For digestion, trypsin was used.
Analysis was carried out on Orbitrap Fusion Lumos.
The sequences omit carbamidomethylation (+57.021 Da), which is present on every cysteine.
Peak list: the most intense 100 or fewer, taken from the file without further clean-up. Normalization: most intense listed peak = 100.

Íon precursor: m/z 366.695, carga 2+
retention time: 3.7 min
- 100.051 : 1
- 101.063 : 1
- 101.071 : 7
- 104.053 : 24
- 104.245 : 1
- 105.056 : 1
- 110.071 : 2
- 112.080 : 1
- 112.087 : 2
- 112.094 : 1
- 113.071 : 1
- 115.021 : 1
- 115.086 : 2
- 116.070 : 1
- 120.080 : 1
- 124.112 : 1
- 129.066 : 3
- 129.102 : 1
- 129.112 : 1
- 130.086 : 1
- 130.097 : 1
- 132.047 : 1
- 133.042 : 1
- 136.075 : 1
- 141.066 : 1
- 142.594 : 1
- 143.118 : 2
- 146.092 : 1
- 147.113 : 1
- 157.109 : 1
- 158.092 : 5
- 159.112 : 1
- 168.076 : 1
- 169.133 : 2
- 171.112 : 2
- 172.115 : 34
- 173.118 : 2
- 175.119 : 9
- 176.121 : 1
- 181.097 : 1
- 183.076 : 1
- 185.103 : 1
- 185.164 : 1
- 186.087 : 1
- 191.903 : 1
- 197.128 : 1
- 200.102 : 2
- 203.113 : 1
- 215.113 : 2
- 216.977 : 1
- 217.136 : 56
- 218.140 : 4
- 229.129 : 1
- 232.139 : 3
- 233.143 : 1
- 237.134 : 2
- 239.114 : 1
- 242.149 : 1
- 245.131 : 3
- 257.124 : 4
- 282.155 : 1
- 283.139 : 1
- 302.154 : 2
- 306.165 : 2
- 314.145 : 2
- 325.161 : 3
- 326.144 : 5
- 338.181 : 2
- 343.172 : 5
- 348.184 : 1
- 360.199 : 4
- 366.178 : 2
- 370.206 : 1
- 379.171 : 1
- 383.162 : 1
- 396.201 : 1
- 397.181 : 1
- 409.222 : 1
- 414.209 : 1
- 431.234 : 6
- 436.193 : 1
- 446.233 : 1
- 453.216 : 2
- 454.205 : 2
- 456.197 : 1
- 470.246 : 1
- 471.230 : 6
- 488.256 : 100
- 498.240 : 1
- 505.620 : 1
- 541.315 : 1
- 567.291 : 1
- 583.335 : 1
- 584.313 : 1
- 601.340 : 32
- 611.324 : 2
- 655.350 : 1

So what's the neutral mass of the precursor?
731.375 Da, obtained as 2 × (m/z − 1.00728).

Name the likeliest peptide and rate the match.
MLGAQGR
Match confidence: 99%

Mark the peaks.
mz,ion
101.07,Q immonium
104.05,M immonium
105.06,M immonium 13C
112.09,R-NH3 immonium
129.07,internal GA
129.11,R immonium
143.12,internal LG-CO
157.11,y(1)-H2O
158.09,y(1)-NH3
171.11,internal LG
175.12,y(1)
176.12,y(1) 13C
186.09,internal QG
200.10,internal AQ
215.11,y(2)-NH3
217.14,a(2)
218.14,a(2) 13C
232.14,y(2)
233.14,y(2) 13C
242.15,internal LGA
245.13,b(2)
257.12,internal GAQ
302.15,b(3)
314.15,internal GAQG
343.17,y(3)-NH3
360.20,y(3)
370.21,internal LGAQ
414.21,y(4)-NH3
431.23,y(4)
471.23,y(5)-NH3
488.26,y(5)
584.31,y(6)-NH3
601.34,y(6)

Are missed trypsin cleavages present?
Missed sites: 0.

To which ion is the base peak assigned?
The ion y(5) gives the peak at m/z 488.256; it corresponds to the last 5 residues (GAQGR), charge 1+.